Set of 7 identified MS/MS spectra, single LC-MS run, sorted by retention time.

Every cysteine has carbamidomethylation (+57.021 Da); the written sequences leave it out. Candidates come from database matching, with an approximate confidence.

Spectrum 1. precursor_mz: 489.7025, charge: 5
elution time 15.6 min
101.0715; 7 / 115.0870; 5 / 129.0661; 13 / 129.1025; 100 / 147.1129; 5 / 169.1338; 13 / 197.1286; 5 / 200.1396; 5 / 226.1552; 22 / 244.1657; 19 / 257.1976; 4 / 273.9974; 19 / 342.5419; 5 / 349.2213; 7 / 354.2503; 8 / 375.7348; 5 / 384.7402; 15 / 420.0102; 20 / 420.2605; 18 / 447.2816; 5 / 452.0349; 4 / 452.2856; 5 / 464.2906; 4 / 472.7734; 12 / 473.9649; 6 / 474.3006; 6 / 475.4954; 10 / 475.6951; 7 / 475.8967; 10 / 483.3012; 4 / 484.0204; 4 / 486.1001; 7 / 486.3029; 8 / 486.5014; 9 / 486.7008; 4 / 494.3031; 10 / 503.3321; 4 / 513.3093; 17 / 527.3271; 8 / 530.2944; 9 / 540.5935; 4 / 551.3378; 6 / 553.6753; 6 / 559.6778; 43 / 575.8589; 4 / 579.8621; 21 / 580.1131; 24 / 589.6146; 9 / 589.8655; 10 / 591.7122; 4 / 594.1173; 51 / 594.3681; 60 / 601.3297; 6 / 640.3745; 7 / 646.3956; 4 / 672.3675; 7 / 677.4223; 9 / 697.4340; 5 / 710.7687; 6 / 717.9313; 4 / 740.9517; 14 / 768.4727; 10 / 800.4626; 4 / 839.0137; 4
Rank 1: AGGTKPKKPVGAAKKPKKAAGGATPK [very high]
Ions assigned: {"y1-H2O": 129.1025, "y18+++": 559.6778, "y2-H2O": 226.1552, "y2": 244.1657, "y11++": 513.3093, "b8++": 384.7402, "y16++": 740.9517, "b2": 129.0661, "y25^5 2nd isotope": 475.8967, "y16+++": 494.3031, "y25^5": 475.4954, "b8": 768.4727, "y21+++": 677.4223, "y6": 530.2944, "precursor-H2O^5 2nd isotope": 486.5014, "y17+++": 527.3271, "precursor-H2O^5 isotope": 486.3029, "internal KPK": 354.2503, "y8": 672.3675, "a2": 101.0715, "y25^5 isotope": 475.6951, "b7": 640.3745, "precursor-H2O^5": 486.1001, "b15+++ isotope": 474.3006, "y7": 601.3297, "b15+++": 473.9649, "y1": 147.1129, "y11+++": 342.5419, "b8-H2O++": 375.7348, "b18+++": 591.7122, "precursor-H2O^5 3rd isotope": 486.7008, "b14++": 646.3956, "y9": 800.4626, "y18++": 839.0137}

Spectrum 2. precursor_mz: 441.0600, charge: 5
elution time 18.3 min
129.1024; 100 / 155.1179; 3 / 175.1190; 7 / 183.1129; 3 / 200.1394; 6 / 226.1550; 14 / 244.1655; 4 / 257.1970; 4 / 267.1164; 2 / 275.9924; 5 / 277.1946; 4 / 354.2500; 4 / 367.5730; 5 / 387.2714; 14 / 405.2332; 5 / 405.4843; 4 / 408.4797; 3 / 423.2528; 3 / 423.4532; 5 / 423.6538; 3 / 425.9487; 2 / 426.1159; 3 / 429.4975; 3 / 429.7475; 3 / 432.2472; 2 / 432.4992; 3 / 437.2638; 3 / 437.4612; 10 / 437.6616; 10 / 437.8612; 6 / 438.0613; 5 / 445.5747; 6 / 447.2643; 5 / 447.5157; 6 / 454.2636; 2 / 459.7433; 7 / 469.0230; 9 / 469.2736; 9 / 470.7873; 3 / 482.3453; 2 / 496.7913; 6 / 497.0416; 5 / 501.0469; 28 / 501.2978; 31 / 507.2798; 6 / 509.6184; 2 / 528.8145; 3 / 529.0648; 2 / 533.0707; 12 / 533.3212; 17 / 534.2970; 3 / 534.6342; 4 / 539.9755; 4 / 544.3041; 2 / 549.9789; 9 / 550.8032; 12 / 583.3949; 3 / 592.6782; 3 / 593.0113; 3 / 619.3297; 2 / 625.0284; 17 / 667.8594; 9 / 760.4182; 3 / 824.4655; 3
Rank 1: AKKPKKGKPHCSRNPVLVR via the M+1 peak [high]
Ions assigned: {"y16+++": 625.0284, "y3": 387.2714, "y9++": 550.8032, "precursor-NH3^5 isotope": 437.6616, "precursor-NH3^5": 437.4612, "y11++": 667.8594, "y14+++": 549.9789, "y1": 175.1190, "y11+++": 445.5747, "precursor-NH3^5 2nd isotope": 437.8612, "b2": 200.1394, "y13+++": 507.2798, "precursor-NH3^5 3rd isotope": 438.0613, "b10+++": 367.5730, "b5++": 277.1946, "internal KKP": 354.2500, "b14+++": 539.9755, "y15+++ isotope": 593.0113, "b2-NH3": 183.1129, "y13++": 760.4182, "y8++": 470.7873, "y14++": 824.4655, "precursor-H2O^5": 437.2638, "y15+++": 592.6782, "y5": 583.3949, "internal KKPK": 482.3453, "y10++": 619.3297}

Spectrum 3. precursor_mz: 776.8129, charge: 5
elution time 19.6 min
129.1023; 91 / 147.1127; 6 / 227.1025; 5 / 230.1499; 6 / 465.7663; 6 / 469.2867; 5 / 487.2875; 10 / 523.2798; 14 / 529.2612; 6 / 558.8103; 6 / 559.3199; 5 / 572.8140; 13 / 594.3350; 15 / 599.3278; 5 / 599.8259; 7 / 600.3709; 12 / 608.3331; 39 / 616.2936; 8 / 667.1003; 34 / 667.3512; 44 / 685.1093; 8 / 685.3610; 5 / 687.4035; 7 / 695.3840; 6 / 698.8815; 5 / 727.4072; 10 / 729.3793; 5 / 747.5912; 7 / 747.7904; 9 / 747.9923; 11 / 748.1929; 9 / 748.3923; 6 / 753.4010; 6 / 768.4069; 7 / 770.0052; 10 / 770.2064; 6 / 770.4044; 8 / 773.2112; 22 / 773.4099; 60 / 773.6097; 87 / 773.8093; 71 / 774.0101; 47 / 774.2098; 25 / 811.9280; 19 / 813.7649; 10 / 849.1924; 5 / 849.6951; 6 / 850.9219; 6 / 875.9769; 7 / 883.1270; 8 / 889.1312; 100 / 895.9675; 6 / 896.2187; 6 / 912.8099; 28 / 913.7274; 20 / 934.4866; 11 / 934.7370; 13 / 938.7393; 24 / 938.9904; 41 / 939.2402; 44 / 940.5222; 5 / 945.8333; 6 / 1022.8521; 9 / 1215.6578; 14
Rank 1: KTASVLSKDDVAPESGDTTVKKPESKKEQTPEHGKK [high]
Ions assigned: {"y24+++": 889.1312, "y1-H2O": 129.1023, "precursor-NH3^5 isotope": 773.6097, "precursor-NH3^5 2nd isotope": 773.8093, "precursor-NH3^5": 773.4099, "precursor-NH3^5 3rd isotope": 774.0101, "b12++": 608.3331, "y25+++": 912.8099, "precursor-H2O^5": 773.2112, "y14++": 811.9280, "b10++": 523.2798, "b12": 1215.6578, "b11++": 572.8140, "b6": 600.3709, "y22+++": 813.7649, "b5": 487.2875, "y19+++": 727.4072, "y15++": 875.9769, "b7": 687.4035, "b12-H2O++ isotope": 599.8259, "b22+++": 753.4010, "b2": 230.1499, "b17++": 850.9219, "b9++": 465.7663, "y1": 147.1127, "y6": 695.3840, "y26+++": 945.8333, "y4": 469.2867, "b12-H2O++": 599.3278, "y12++": 698.8815}

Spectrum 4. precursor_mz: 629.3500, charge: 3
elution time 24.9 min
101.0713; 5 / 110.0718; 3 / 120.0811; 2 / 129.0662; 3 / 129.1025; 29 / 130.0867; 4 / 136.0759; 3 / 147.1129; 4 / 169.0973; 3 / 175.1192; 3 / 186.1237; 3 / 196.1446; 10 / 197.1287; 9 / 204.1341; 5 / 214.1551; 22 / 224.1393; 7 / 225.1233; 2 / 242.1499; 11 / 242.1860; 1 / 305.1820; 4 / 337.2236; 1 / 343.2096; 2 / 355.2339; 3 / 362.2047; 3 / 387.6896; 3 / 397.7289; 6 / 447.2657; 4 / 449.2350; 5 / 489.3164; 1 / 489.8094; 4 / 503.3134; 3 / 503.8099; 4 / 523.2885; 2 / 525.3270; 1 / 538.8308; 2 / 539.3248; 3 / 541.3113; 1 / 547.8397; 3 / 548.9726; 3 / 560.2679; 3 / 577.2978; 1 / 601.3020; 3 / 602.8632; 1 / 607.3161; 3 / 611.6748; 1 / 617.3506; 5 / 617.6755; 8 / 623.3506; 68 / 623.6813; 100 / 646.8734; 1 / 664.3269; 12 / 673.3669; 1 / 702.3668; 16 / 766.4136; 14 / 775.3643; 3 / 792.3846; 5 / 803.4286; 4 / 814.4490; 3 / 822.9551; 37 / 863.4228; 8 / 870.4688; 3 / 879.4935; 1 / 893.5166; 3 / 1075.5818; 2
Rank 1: QIIKGRDVIAQSQSGTGK [high]
Ions assigned: {"precursor-NH3+++": 623.6813, "precursor-H2O+++": 623.3506, "y16++": 822.9551, "y1-H2O": 129.1025, "a2": 214.1551, "y14++": 702.3668, "y15++": 766.4136, "y7": 664.3269, "b2": 242.1499, "y9": 863.4228, "b2-H2O": 224.1393, "b7-NH3++": 397.7289, "y8": 792.3846, "y5": 449.2350, "y2": 204.1341, "a1": 101.0713, "b8-NH3++": 447.2657, "y1-NH3": 130.0867, "y1": 147.1129, "y3": 305.1820, "b9-NH3++": 503.8099, "y8-NH3": 775.3643, "y4": 362.2047, "b3": 355.2339, "y16-NH3++": 814.4490, "y8-H2O++": 387.6896, "y6-NH3": 560.2679, "b10-NH3++": 539.3248, "b9-H2O++": 503.3134, "y2-H2O": 186.1237, "b10++": 547.8397, "b8-NH3": 893.5166, "y16+++": 548.9726, "b17++": 870.4688, "y5++": 225.1233, "y11": 1075.5818, "b10-H2O++": 538.8308, "b11-H2O++": 602.8632, "y17++": 879.4935, "b3-H2O": 337.2236, "y6": 577.2978, "internal IK": 242.1860, "b12-NH3++": 646.8734}

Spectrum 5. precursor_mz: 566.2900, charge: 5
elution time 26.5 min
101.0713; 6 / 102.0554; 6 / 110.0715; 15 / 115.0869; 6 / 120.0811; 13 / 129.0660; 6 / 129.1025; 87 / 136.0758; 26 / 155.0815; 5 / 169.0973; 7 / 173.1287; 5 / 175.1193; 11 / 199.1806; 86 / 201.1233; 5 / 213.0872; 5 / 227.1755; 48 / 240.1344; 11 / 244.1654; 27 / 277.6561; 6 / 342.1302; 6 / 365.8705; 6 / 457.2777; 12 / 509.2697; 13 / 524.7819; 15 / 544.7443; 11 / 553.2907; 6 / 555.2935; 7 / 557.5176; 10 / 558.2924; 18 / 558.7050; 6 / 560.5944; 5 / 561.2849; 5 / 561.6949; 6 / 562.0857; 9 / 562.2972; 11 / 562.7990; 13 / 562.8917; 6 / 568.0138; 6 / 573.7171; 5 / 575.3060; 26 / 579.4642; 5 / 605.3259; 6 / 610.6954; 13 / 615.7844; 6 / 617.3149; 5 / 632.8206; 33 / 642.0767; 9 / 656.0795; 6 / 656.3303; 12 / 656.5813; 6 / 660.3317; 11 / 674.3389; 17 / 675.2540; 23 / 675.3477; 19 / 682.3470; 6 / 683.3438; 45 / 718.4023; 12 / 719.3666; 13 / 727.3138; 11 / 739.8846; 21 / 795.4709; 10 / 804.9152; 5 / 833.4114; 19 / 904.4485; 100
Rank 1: NTKIPCKSPPPELTDTATSTKRCPK [high]
Ions assigned: {"y1-H2O": 129.1025, "y12++": 683.3438, "y11++": 632.8206, "y2": 244.1654, "y10++": 575.3060, "y13++": 739.8846, "b12++": 675.3477, "y12-H2O++": 674.3389, "y9++": 524.7819, "b10++ isotope": 562.7990, "b4": 457.2777, "b10++": 562.2972, "imm(E)": 102.0554, "b10-H2O++": 553.2907, "precursor-NH3^5": 562.8917}

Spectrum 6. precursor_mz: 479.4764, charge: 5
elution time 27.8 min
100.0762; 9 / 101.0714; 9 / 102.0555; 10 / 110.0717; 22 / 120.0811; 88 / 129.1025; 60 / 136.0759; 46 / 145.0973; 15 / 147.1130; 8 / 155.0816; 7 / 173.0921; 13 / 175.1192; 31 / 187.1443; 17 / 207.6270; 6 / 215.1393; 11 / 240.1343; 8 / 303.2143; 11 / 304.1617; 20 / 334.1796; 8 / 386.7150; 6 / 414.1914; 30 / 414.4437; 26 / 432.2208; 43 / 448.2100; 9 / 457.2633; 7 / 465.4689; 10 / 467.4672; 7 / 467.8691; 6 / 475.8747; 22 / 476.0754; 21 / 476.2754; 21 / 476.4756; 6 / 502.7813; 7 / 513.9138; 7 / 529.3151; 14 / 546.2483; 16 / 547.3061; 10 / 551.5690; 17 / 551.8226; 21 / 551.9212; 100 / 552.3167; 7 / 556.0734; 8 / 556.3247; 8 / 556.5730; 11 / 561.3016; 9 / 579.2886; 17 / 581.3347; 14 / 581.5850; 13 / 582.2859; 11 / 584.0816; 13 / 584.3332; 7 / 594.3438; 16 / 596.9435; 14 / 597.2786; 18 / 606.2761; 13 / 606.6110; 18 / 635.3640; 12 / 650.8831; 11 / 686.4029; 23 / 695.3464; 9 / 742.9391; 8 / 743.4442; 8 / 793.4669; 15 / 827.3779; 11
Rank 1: ATEKQHITLALEKQKLEEKR [very high]
Ions assigned: {"y1": 175.1192, "y11++": 686.4029, "precursor-H2O^5": 475.8747, "imm(H)": 110.0717, "precursor-NH3^5": 476.0754, "precursor-NH3^5 isotope": 476.2754, "y9++": 594.3438, "y13++": 793.4669, "a2": 145.0973, "y13+++": 529.3151, "b2": 173.0921, "y10++": 650.8831, "y2": 303.2143, "imm(E)": 102.0555, "b10++": 547.3061, "y4": 561.3016, "b6": 695.3464, "imm(Q)": 101.0714, "y12++ isotope": 743.4442, "y12++": 742.9391, "y7-NH3++": 457.2633, "b9-H2O++": 502.7813, "b2-H2O": 155.0816, "y3-H2O++": 207.6270, "precursor-NH3^5 2nd isotope": 476.4756}

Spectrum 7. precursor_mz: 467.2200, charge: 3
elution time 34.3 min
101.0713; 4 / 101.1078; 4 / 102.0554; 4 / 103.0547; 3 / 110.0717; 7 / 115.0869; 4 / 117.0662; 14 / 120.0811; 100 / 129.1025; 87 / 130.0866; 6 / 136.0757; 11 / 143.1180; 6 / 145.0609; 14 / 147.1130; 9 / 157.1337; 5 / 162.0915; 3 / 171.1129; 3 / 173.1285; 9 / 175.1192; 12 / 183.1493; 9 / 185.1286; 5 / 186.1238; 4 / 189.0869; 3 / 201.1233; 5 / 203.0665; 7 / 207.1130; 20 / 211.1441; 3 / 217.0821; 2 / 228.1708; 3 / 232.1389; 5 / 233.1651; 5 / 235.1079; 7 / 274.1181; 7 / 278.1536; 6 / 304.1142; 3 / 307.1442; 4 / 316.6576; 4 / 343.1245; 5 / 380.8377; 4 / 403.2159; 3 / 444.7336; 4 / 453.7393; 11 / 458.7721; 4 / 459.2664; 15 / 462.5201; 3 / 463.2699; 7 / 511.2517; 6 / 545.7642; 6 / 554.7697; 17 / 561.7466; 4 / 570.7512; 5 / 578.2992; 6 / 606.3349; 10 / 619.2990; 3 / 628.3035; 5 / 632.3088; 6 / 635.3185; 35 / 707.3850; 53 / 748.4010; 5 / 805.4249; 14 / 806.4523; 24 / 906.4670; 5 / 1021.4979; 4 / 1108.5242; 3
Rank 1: GSFSDTGLGDGKMK [high]
Ions assigned: {"imm(F)": 120.0811, "y1-H2O": 129.1025, "y6": 635.3185, "internal SF-CO": 207.1130, "y11++": 554.7697, "y8": 805.4249, "b2": 145.0609, "a2": 117.0662, "y9++": 453.7393, "y1": 147.1130, "internal SF": 235.1079, "y4": 463.2699, "internal SD": 203.0665, "b3-H2O": 274.1181, "y11-H2O++": 545.7642, "y1-NH3": 130.0866, "y10++": 511.2517, "y5": 578.2992, "internal GL-CO": 143.1180, "y2": 278.1536, "y7": 748.4010, "y9": 906.4670, "y12++": 628.3035, "y4++": 232.1389, "y10": 1021.4979, "internal GK": 186.1238, "y9-H2O++": 444.7336, "imm(K)": 101.1078, "internal GL": 171.1129, "internal SDT": 304.1142, "y8++": 403.2159, "y12-H2O++": 619.2990, "internal DT-CO": 189.0869, "y11": 1108.5242, "internal DT": 217.0821}
Probably co-isolated: KVTFGLNR (2+), giving y1 175.1192, b2 228.1708, y4 459.2664, y5 606.3349, y6 707.3850, y7 806.4523

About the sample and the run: The analysed material came from Homo sapiens. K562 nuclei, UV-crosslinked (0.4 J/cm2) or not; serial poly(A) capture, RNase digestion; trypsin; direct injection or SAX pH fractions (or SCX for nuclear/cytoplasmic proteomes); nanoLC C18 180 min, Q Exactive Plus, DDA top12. Conditions of this sample: strain: K562; material: nuclear fraction; extract: total protein; method: nanoLC-MS/MS Q Exactive Plus, data-dependent; fraction: unfractionated. Protein cleavage by trypsin. Dissociation method: HCD.